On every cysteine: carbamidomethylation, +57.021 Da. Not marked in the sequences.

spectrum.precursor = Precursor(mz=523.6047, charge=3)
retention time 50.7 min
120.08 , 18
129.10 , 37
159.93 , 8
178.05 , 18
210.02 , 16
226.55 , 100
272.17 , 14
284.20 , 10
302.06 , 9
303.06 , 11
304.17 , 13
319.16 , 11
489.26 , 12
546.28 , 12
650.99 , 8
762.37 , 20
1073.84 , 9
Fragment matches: y3 +GDK (319.16); y5 +GL (489.26); y6 +G (546.28); y8 +DT (762.37); b5^2+ (304.17); y1-H2O (129.10); immonium F (120.08)
Candidates, best first:
* FKAIM[Oxidation]VTDTGGLGDK (90%)
PTMs: oxidation on M5
Molecular formula: C68H113N17O23S
Mass error: +0.4 ppm
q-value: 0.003
Source protein: Nucleoside-binding protein (SAMN02745226_00224, A0A1M7RVM2)
Location: 20-34
Species: Fervidobacterium gondwanense
Measured neutral mass: 1567.792 Da
Cleavage: one end was not made by the enzyme

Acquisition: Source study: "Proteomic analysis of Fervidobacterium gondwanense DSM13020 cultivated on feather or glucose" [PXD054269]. Organism of origin: Fervidobacterium gondwanense DSM 13020. Experimental condition: strain: DSM 13020; genome: CP126501. Cleavage enzyme: trypsin. Instrument: Orbitrap Exploris 480.